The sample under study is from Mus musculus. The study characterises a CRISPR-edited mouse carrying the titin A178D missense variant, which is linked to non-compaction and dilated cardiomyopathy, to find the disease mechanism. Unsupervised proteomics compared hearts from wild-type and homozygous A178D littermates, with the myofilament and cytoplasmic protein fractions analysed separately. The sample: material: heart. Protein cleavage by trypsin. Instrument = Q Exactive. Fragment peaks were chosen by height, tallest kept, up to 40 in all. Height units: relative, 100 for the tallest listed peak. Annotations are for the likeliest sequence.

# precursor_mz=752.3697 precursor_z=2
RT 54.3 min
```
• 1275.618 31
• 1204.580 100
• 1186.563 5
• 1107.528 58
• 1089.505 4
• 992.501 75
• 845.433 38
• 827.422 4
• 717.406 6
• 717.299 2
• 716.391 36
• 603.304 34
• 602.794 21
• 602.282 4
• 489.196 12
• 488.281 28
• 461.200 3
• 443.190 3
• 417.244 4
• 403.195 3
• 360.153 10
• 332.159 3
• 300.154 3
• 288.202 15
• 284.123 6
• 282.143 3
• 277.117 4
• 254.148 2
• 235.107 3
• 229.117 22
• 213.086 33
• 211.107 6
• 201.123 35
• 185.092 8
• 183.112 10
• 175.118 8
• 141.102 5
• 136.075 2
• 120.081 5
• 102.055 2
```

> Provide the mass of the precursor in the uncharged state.
Neutral mass = 2 × (m/z − 1.00728) = 1502.725 Da.

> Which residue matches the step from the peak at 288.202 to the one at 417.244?
The gap amounts to 129.042; the matching residue is glutamate (E) at residue mass 129.043.

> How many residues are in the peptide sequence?
13 residues.

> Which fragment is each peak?
- y1 +R, 175.118
- y2 +L, 288.202
- y3 +E, 417.244
- y4 +A, 488.281
- y5 +D, 603.304
- y6 +L, 716.391
- y7 +E, 845.433
- y8 +F, 992.501
- y9 +D, 1107.528
- y10 +P, 1204.580
- y10 2+, 602.794
- y11 +A, 1275.618
- b2 +EV, 229.117
- b3 +A, 300.154
- y7-H2O, 827.422
- y10-H2O, 1186.563
- b2-H2O, 211.107
- b3-H2O, 282.143
- a1, 102.055
- a2, 201.123
- internal PD-CO, 185.092
- internal PD, 213.086
- internal FE, 277.117
- internal APD, 284.123
- internal PDF, 360.153
- internal PDFE, 489.196
- internal PDFEL, 602.282
- imm(F), 120.081

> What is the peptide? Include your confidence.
{"EVAPDFELDAELR": "99%"}

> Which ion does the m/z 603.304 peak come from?
The annotation at m/z 603.304 is y5, which stands for the last 5 residues (DAELR), charge 1+.